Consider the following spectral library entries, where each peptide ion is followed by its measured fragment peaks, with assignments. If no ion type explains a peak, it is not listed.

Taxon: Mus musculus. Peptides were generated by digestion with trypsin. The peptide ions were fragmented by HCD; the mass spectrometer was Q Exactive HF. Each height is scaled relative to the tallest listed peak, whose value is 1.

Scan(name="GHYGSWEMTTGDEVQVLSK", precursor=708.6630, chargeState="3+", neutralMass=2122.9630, moz=np.array([110.072, 129.103, 130.087, 136.076, 147.113, 159.092, 167.093, 195.088, 215.139, 234.145, 274.104, 302.098, 347.229, 358.151, 401.166, 403.146, 409.171, 446.297, 502.203, 574.356, 688.281, 789.330, 802.464, 817.328, 917.493, 918.501, 974.515, 1075.560]), rel_int=np.array([0.34, 1.00, 0.27, 0.21, 0.24, 0.23, 0.11, 0.51, 0.10, 0.40, 0.07, 0.09, 0.30, 0.19, 0.12, 0.12, 0.08, 0.12, 0.07, 0.18, 0.09, 0.10, 0.08, 0.49, 0.08, 0.09, 0.30, 0.12]), ann=["imm. H", "y1-H2O", "y1-NH3", "imm. Y", "y1", "imm. W", "a2", "b2", "y4-NH3²⁺", "y2", "internal TGD", "internal GDE", "y3", "b3", "internal GDEV", "internal TGDE", "b7²⁺", "y4", "b5", "y5", "b6", "a7", "y7", "b7", "y8", "y8 isotope", "y9", "y10"])
Assignment confidence: very high

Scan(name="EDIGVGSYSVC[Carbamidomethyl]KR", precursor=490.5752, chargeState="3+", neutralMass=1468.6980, moz=np.array([112.087, 133.043, 136.076, 158.093, 175.119, 217.082, 227.066, 245.077, 303.214, 325.177, 340.150, 397.173, 406.708, 446.219, 463.245, 478.736, 562.312, 649.346, 812.411, 899.441, 900.443, 956.464, 1112.554]), rel_int=np.array([0.05, 0.13, 1.00, 0.16, 0.70, 0.16, 0.20, 0.20, 0.08, 0.07, 0.11, 0.11, 0.07, 0.05, 0.22, 0.11, 0.19, 0.62, 0.30, 0.08, 0.09, 0.47, 0.05]), ann=["imm. R-NH3", "imm. C(cam)", "imm. Y", "y1-NH3", "y1", "a2", "b2-H2O", "b2", "y2", "y5²⁺", "b3-H2O", "b4-H2O", "y6²⁺", "y3-NH3", "y3", "y8²⁺", "y4", "y5", "y6", "y7", "y7 isotope", "y8", "y10"])
Assignment confidence: very high

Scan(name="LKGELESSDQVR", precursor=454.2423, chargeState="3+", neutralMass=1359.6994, moz=np.array([141.102, 158.093, 175.119, 242.186, 257.161, 274.188, 297.156, 300.156, 315.166, 331.125, 343.161, 384.235, 385.220, 402.246, 410.239, 418.157, 428.251, 500.246, 513.340, 517.274, 541.335, 586.296, 604.305, 673.327, 691.338, 802.370, 820.383]), rel_int=np.array([0.08, 0.20, 0.84, 0.13, 0.17, 0.26, 0.08, 0.16, 0.10, 0.07, 0.24, 0.11, 0.28, 1.00, 0.12, 0.07, 0.31, 0.09, 0.07, 0.78, 0.15, 0.09, 0.75, 0.10, 0.83, 0.15, 0.08]), ann=["b3-H2O²⁺", "y1-NH3", "y1", "b2", "y2-NH3", "y2", "internal KGE-H2O", "internal GEL", "internal KGE", "internal SDQ", "internal DQV", "y3-H2O", "y3-NH3", "y3", "b4-H2O", "internal SSDQ", "b4", "y4-NH3", "a5", "y4", "b5", "y5-H2O", "y5", "y6-H2O", "y6", "y7-H2O", "y7"])
Assignment confidence: very high

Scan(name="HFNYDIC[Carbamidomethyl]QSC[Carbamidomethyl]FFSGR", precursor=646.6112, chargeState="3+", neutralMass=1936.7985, moz=np.array([110.072, 120.081, 133.043, 136.076, 175.119, 257.140, 285.135, 319.173, 399.178, 449.214, 466.242, 562.240, 613.311, 677.268, 773.338, 790.353, 860.370, 988.429]), rel_int=np.array([0.44, 1.00, 0.42, 0.54, 0.28, 0.15, 0.27, 0.27, 0.14, 0.08, 0.23, 0.09, 0.17, 0.53, 0.11, 0.27, 0.35, 0.10]), ann=["imm. H", "imm. F", "imm. C(cam)", "imm. Y", "y1", "a2", "b2", "y3", "b3", "y4-NH3", "y4", "b4", "y5", "b5", "y6", "b6", "y7", "y8"])
Assignment confidence: very high

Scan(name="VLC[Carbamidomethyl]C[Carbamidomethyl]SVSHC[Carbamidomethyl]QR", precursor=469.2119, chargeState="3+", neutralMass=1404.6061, moz=np.array([110.072, 112.087, 133.043, 158.093, 175.119, 185.165, 213.160, 300.637, 303.178, 329.128, 344.154, 347.139, 390.090, 408.101, 446.182, 463.209, 517.220, 597.235, 600.268, 670.273, 687.300, 786.369, 856.379, 873.401, 1033.431]), rel_int=np.array([0.33, 0.06, 0.44, 0.14, 1.00, 0.83, 0.14, 0.07, 0.16, 0.14, 0.10, 0.07, 0.21, 0.20, 0.11, 0.46, 0.11, 0.14, 0.45, 0.07, 0.97, 0.35, 0.07, 0.68, 0.27]), ann=["imm. H", "imm. R-NH3", "imm. C(cam)", "y1-NH3", "y1", "a2", "b2", "y4²⁺", "y2", "internal C[Carbamidomethyl]SV-H2O", "y5²⁺", "internal C[Carbamidomethyl]SV", "internal C[Carbamidomethyl]C[Carbamidomethyl]S-H2O", "internal C[Carbamidomethyl]C[Carbamidomethyl]S", "y3-NH3", "y3", "y8²⁺", "y9²⁺", "y4", "y5-NH3", "y5", "y6", "y7-NH3", "y7", "y8"])
Assignment confidence: very high

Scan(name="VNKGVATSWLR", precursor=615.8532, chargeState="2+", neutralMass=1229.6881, moz=np.array([158.093, 159.092, 175.119, 186.124, 197.092, 214.119, 271.177, 288.203, 300.168, 324.204, 325.187, 382.209, 561.314, 662.364, 733.401, 832.468, 871.475, 889.490, 1017.583]), rel_int=np.array([0.13, 0.09, 0.56, 0.10, 0.05, 0.12, 0.07, 0.28, 0.05, 0.05, 0.09, 0.08, 0.10, 0.21, 0.62, 0.27, 0.05, 1.00, 0.20]), ann=["y1-NH3", "imm. W", "y1", "a2", "b2-NH3", "b2", "y2-NH3", "y2", "internal NKG", "b3-H2O", "b3-NH3", "b4-NH3", "y4", "y5", "y6", "y7", "y8-H2O", "y8", "y9"])
Assignment confidence: very high